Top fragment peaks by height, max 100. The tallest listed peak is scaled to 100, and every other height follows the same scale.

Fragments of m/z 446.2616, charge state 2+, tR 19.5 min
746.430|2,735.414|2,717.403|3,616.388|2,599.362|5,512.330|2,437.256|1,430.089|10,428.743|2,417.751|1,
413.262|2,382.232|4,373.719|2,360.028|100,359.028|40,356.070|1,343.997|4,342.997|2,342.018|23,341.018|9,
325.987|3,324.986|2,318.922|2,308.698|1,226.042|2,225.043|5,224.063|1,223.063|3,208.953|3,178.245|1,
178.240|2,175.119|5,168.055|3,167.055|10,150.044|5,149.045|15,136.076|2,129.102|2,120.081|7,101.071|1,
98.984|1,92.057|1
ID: GAFSVVRR (confidence 0.90)
Molecular formula: C39H66N14O10
Monoisotopic mass: 890.5086 Da
Mass error: +0.0 ppm
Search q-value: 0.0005
Measured neutral mass: 890.509 Da
Interpreted peaks: 120.081 imm F, 175.119 y(1), 599.362 y(5)-NH3, 382.232 y(6)++, 717.403 b(7), 616.388 y(5), 373.719 y(6)-NH3++, 746.430 y(6)-NH3, 512.330 y(4)-NH3, 413.262 y(3)-NH3, 437.256 prec-H2O++, 417.751 y(7)++, 308.698 y(5)++, 101.071 a(2)

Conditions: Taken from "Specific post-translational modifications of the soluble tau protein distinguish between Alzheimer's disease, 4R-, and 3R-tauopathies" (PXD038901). The sample was obtained from Homo sapiens. Conditions of this sample: material: post mortem brain cortex. Digestion of the proteins employed trypsin. Acquisition: HCD on Orbitrap Fusion Lumos.